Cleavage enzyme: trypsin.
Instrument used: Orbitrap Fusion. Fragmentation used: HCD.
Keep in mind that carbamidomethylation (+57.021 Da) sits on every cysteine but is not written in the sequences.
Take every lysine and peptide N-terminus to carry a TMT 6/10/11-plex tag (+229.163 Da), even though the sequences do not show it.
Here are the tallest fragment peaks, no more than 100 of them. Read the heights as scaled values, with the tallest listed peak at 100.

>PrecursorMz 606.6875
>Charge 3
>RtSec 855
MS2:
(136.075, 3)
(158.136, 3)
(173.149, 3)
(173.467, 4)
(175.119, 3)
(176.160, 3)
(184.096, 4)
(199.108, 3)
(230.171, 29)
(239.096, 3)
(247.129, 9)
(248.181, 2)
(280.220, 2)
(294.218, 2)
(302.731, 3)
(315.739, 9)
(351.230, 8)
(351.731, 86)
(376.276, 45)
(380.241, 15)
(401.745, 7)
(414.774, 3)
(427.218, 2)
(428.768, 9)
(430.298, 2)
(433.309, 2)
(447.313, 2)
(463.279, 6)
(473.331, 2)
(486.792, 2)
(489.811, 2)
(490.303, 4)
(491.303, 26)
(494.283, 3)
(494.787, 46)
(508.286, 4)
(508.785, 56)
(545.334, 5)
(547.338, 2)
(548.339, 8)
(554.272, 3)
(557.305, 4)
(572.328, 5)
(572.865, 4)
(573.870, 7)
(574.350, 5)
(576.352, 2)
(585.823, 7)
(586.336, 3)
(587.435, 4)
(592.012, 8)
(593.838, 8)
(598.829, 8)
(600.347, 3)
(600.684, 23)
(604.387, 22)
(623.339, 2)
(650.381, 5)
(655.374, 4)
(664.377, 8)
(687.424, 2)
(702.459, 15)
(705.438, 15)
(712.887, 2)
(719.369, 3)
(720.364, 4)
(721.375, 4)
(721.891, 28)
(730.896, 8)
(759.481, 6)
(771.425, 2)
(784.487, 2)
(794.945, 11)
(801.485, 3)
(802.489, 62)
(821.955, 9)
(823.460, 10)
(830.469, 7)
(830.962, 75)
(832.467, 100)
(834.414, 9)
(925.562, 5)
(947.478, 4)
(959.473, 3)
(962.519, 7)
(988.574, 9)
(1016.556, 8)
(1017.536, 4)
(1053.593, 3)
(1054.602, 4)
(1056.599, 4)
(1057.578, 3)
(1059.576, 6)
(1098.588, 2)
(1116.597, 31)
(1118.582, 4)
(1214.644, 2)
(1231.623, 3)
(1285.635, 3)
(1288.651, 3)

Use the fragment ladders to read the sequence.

Precursor: m/z 606.6875; charge: 3+; neutral mass: 1817.041 Da.

y-ion series, C-terminus onward, starting at 19.018 (water plus a proton):
y1 376.276: +357.258 = K(+229.16)
y2 491.303: +115.027 = D
y3 604.387: +113.084 = L/I
y4 705.438: +101.051 = T
y5 802.489: +97.051 = P
y6 962.519: +160.030 = C(+57.02)
y7 1059.576: +97.057 = P
y8 1116.597: +57.021 = G
y9 1231.623: +115.026 = D
How far from the last y ion to MH+? 586.42 = K(+229.16) with the terminal +229.16

The b ions, taken from the N-terminus, build up from a proton (1.007):
b1 587.435: +586.428 = K(+229.16) with the terminal +229.16
b2 702.459: +115.024 = D
b3 759.481: +57.022 = G
b5 1016.556: +257.075 = a gap that fits C(+57.02) + P (order open)

Assigned peptide KDGPCPTIDK, theoretical mass 1817.033 Da. The mass differences alone cannot distinguish L from I.

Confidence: 0.99
Peaks accounted for:
ion	m/z
y1 +K	376.276
y2 +D	491.303
y3 +I	604.387
y4 +T	705.438
y5 +P	802.489
y5 2+	401.745
y6 +C	962.519
y7 +P	1059.576
y8 +G	1116.597
y9 +D	1231.623
b1 +K	587.435
b1 2+	294.218
b2 +D	702.459
b2 2+	351.731
b3 +G	759.481
b3 2+	380.241
b4 2+ +P	428.768
b5 +C	1016.556
b5 2+	508.785
b6 2+ +P	557.305
b8 2+ +TI	664.377
b9 2+ +D	721.891
y4-H2O	687.424
y5-H2O	784.487
y8-H2O	1098.588
b7-H2O 2+	598.829
b8-H2O 2+	655.374
b9-H2O 2+	712.887
parent-H2O 3+	600.684
PT internal	199.108
PTID internal	427.218
tag ion	230.171